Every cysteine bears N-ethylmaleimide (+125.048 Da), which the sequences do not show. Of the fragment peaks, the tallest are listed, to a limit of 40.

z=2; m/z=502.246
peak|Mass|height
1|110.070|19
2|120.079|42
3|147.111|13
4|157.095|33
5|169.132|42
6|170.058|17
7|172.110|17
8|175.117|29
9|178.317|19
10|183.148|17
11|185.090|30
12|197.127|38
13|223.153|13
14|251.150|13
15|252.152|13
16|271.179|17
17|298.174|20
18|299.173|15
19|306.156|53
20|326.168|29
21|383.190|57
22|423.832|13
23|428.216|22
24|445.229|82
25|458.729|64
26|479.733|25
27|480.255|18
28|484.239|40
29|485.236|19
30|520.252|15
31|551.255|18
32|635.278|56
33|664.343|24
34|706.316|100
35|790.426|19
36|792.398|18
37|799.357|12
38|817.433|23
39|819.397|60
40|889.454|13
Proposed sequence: SPLADVDMR 99%
Chemical formula: C41H70N12O15S
Theoretical neutral mass: 1002.4804 Da
Intensity explained: 42%
Cleavages seen: 7 of 8
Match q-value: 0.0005
Residues whose order the peaks leave open: V6-D7
Identified fragments: 706.316 -> y6 | 458.729 -> y8²⁺ | 819.397 -> y7 | 635.278 -> y5 | 306.156 -> y2 | 484.239 -> b5 | 157.095 -> a2 | 185.090 -> b2 | 175.117 -> y1 | 298.174 -> b3 | 520.252 -> y4

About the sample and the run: Species in the dataset: Yarrowia lipolytica and Rhodotorula toruloides. The sample: strain: IFO0880; material: cells; method: label-free data-dependent acquisition, Orbitrap Fusion Lumos. Cleavage enzyme: trypsin. Fragmentation by HCD.